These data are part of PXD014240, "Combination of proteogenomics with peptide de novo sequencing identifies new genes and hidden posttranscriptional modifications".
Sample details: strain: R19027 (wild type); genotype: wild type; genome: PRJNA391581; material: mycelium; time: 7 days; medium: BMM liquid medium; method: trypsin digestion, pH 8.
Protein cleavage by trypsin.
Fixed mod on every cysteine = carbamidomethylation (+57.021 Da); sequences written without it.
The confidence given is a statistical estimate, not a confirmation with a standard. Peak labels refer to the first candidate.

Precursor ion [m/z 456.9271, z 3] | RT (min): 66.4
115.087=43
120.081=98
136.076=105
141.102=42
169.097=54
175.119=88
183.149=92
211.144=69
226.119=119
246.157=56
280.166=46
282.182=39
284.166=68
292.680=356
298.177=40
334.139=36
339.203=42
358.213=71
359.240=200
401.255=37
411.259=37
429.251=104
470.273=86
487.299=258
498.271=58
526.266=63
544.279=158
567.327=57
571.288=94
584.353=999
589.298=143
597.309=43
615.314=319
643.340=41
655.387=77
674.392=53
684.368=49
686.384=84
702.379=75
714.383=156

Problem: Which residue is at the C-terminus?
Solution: R = arginine.

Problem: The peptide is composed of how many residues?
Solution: 13 amino acid residues.

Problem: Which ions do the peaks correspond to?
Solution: 120.081 F immonium | 141.102 a2 | 169.097 b2 | 175.119 y1 | 183.149 internal-PL-CO | 211.144 internal-PL | 226.119 internal-PQ | 246.157 y2 | 282.182 b3 | 284.166 y5-NH3++ | 292.680 y5++ | 334.139 internal-FAD | 339.203 internal-PQL | 358.213 internal-PLF | 359.240 y3 | 401.255 a4 | 429.251 b4 | 470.273 y4-NH3 | 487.299 y4 | 544.279 internal-PLFAD | 567.327 y5-NH3 | 584.353 y5 | 597.309 b6-H2O | 615.314 b6 | 655.387 y6 | 686.384 a7 | 714.383 b7

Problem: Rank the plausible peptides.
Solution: APLFADVAPQLAR, 99%

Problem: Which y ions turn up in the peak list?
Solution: y1, y2, y3, y4, y5 and y6.